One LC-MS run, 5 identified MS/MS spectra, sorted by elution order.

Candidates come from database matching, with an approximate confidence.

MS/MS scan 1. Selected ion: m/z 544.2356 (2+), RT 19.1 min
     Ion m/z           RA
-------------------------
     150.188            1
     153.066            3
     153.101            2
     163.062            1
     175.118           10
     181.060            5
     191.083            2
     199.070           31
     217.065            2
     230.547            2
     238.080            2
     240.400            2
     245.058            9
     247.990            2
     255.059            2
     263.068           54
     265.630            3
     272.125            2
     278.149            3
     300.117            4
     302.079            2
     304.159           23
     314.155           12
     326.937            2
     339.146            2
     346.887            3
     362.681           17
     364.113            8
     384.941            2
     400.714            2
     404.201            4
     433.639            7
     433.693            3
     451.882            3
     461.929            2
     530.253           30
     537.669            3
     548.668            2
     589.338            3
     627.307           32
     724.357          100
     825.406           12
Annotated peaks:
y1 +R: 175.118
y2 +E: 304.159
y4 +PE: 530.253
y4²⁺: 265.630
y5 +P: 627.307
y5²⁺: 314.155
y6 +P: 724.357
y6²⁺: 362.681
y7 +T: 825.406
b2 +M[+15.9949]D: 263.068
b3 +T: 364.113
y7-H2O²⁺: 404.201
b2-CH4SO: 199.070
b2-H2O: 245.058
b3-CH4SO: 300.117
Sequences that fit:
* M[+15.9949]DTPPPEER 99%
Theoretical neutral mass: 1086.4652 Da | Precursor mass error: -7.8 ppm | Backbone bonds with an ion: 6 of 8 | Neutral mass: 1086.457 Da | Order taken from the database: M1-D2, P6-E7

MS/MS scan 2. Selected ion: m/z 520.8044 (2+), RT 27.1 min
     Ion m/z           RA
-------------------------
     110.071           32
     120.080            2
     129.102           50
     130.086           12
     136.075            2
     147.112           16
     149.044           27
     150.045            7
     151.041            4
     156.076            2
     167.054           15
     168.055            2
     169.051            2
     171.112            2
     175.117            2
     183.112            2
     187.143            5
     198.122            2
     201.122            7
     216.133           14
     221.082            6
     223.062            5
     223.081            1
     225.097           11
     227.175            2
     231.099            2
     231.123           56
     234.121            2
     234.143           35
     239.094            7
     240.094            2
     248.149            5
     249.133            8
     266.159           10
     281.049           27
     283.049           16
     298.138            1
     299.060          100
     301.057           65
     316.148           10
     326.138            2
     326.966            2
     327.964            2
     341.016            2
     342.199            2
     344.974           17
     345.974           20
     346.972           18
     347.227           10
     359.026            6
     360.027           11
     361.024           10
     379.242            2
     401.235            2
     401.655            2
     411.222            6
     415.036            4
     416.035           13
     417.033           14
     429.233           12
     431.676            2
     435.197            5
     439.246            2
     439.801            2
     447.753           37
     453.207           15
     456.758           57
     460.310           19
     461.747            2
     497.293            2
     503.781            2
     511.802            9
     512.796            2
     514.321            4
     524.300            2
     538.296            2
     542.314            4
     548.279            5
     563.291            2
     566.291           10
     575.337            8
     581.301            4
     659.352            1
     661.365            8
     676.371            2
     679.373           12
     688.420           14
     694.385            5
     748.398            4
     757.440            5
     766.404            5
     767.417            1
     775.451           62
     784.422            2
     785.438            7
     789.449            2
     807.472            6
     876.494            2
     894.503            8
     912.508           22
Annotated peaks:
y1 +K: 147.112
y2 +S: 234.143
y3 +L: 347.227
y4 +L: 460.310
y5 +D: 575.337
y6 +L: 688.420
y7 +S: 775.451
y8 +H: 912.508
y8²⁺: 456.758
b2 +KH: 266.159
b5 +SLD: 581.301
b6 +L: 694.385
b7 +L: 807.472
b8 +S: 894.503
b8²⁺: 447.753
y1-H2O: 129.102
y1-NH3: 130.086
y2-H2O: 216.133
y7-H2O: 757.440
b2-H2O: 248.149
b2-NH3: 249.133
b5-H2O: 563.291
b6-H2O: 676.371
b8-H2O: 876.494
parent-H2O²⁺: 511.802
internal SLD-H2O: 298.138
internal SLD: 316.148
internal LDL: 342.199
internal SLDL: 429.233
internal HSLD: 453.207
imm. H: 110.071
Sequences that fit:
* KHSLDLLSK 99%
Theoretical neutral mass: 1039.6026 Da | Precursor mass error: -8.0 ppm | Backbone bonds with an ion: 8 of 8 | Neutral mass: 1039.594 Da | Order taken from the database: none

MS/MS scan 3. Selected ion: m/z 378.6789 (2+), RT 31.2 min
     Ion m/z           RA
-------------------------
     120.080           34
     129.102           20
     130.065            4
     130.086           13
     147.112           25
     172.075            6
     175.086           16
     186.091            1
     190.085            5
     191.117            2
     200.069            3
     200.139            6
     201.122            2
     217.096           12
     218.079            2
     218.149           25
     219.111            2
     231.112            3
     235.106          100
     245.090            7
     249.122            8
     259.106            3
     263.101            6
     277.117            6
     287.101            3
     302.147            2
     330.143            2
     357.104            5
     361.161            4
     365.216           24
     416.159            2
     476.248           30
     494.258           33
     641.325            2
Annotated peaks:
y1 +K: 147.112
y2 +A: 218.149
y3 +F: 365.216
y4 +E: 494.258
y5 +F: 641.325
b2 +DF: 263.101
y1-H2O: 129.102
y1-NH3: 130.086
y2-H2O: 200.139
y2-NH3: 201.122
y4-H2O: 476.248
b2-H2O: 245.090
a2: 235.106
internal FA-CO: 191.117
internal FA: 219.111
internal FE-CO: 249.122
internal FE-H2O: 259.106
internal FE: 277.117
imm. F: 120.080
Sequences that fit:
* DFEFAK 99%
Theoretical neutral mass: 755.3490 Da | Precursor mass error: -7.6 ppm | Backbone bonds with an ion: 5 of 5 | Neutral mass: 755.343 Da | Order taken from the database: none

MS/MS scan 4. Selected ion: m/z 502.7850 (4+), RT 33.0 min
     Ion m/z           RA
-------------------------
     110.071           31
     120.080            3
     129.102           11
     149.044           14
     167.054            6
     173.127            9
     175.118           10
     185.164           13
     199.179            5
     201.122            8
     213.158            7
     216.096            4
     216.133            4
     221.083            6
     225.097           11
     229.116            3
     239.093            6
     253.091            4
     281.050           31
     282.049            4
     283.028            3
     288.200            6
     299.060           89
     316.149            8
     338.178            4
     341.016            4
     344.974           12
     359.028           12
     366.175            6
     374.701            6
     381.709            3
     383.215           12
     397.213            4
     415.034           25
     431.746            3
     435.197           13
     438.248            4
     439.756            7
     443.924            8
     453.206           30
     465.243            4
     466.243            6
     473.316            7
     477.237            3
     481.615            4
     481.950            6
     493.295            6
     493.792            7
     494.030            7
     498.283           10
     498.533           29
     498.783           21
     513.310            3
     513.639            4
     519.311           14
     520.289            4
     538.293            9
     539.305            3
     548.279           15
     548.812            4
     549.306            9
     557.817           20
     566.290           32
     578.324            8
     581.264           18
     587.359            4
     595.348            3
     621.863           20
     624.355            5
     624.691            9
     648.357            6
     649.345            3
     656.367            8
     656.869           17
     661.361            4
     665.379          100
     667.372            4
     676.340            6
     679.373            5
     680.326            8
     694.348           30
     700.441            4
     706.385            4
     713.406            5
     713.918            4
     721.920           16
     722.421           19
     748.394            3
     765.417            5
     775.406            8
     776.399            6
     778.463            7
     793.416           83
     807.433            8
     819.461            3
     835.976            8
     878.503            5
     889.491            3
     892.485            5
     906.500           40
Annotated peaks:
y1 +R: 175.118
y2 +L: 288.200
y4 +GK: 473.316
y5 +N: 587.359
y6 +L: 700.441
y8²⁺ +RE: 493.295
y9²⁺ +E: 557.817
y10²⁺ +K: 621.863
y11²⁺ +S: 665.379
y11³⁺: 443.924
y12²⁺ +L: 721.920
y12³⁺: 481.615
y13²⁺ +L: 778.463
y13³⁺: 519.311
y14²⁺ +D: 835.976
y15³⁺ +L: 595.348
y16³⁺ +S: 624.355
b2 +HS: 225.097
b3 +L: 338.178
b4 +D: 453.206
b5 +L: 566.290
b6 +L: 679.373
y9-H2O²⁺: 548.812
y9-NH3²⁺: 549.306
y11-NH3²⁺: 656.869
y12-NH3²⁺: 713.406
b4-H2O: 435.197
b5-H2O: 548.279
b6-H2O: 661.361
b7-H2O: 748.394
b7-H2O²⁺: 374.701
a5: 538.293
parent-H2O⁴⁺: 498.283
parent-NH3⁴⁺: 498.533
internal SL-CO: 173.127
internal SL: 201.122
internal SK: 216.133
internal LD: 229.116
internal SLD: 316.149
imm. H: 110.071
y12³⁺ iso1: 481.950
y8²⁺ iso1: 493.792
parent-NH3⁴⁺ iso1: 498.783
y16³⁺ iso1: 624.691
y12²⁺ iso1: 722.421
Sequences that fit:
* HSLDLLSKERELNGKLR 99%
Theoretical neutral mass: 2007.1225 Da | Precursor mass error: -5.8 ppm | Backbone bonds with an ion: 14 of 16 | Neutral mass: 2007.111 Da | Order taken from the database: R10-E11, G14-K15

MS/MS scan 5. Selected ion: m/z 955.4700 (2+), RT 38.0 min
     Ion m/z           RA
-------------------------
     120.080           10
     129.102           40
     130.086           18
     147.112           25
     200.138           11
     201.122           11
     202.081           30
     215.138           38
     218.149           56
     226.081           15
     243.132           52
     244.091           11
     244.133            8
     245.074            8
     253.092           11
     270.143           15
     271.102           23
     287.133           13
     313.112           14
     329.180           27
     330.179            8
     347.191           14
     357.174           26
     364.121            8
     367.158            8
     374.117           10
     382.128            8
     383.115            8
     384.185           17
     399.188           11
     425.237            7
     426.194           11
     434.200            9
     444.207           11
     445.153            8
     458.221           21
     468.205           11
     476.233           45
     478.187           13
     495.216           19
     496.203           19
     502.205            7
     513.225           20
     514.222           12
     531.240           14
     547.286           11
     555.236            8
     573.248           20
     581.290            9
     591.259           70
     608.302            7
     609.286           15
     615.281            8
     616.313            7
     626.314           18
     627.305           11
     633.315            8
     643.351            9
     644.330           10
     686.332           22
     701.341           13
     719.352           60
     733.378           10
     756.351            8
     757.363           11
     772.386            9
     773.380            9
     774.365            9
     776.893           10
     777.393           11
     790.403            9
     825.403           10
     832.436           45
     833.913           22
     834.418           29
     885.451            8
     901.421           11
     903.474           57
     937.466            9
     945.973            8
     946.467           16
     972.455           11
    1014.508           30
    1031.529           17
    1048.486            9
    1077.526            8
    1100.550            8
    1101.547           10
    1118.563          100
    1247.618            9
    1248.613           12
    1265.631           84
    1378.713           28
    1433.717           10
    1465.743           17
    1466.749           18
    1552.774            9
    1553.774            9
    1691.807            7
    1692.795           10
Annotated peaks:
y1 +K: 147.112
y2 +A: 218.149
y3 +E: 347.191
y4 +E: 476.233
y5 +D: 591.259
y6 +K: 719.352
y7 +L: 832.436
y8 +A: 903.474
y9 +Q: 1031.529
y10 +S: 1118.563
y11 +F: 1265.631
y11²⁺: 633.315
y12 +L: 1378.713
y13 +S: 1465.743
y13²⁺: 733.378
y14 +S: 1552.774
y14²⁺: 776.893
y15²⁺ +N: 833.913
b2 +LE: 243.132
b3 +N: 357.174
b4 +S: 444.207
b5 +S: 531.240
b13: 1433.717
b15 +EE: 1691.807
y1-H2O: 129.102
y1-NH3: 130.086
y2-H2O: 200.138
y2-NH3: 201.122
y4-H2O: 458.221
y5-H2O: 573.248
y6-H2O: 701.341
y9-NH3: 1014.508
y10-H2O: 1100.550
y11-H2O: 1247.618
y11-NH3: 1248.613
y15-NH3²⁺: 825.403
b4-H2O: 426.194
b5-H2O: 513.225
b6-H2O: 626.314
b7-H2O: 773.380
b7-NH3: 774.365
a2: 215.138
a3: 329.180
parent-H2O²⁺: 945.973
parent-NH3²⁺: 946.467
internal NS: 202.081
internal EN-H2O: 226.081
internal EN: 244.091
internal DE: 245.074
internal SQA: 287.133
internal DEE: 374.117
internal FSQA: 434.200
internal DEEA: 445.153
imm. F: 120.080
y14²⁺ iso1: 777.393
y15²⁺ iso1: 834.418
y10-H2O iso1: 1101.547
y13 iso1: 1466.749
y14 iso1: 1553.774
Sequences that fit:
* LENSSLFSQALKDEEAK isolated at M+1 90%
Theoretical neutral mass: 1907.9476 Da | Backbone bonds with an ion: 15 of 16 | Neutral mass: 1908.925 Da (M+1 peak) | Order taken from the database: L1-E2

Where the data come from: The sample material stems from Homo sapiens. Enzymatic digestion was performed using trypsin. Precursor fragmentation: HCD.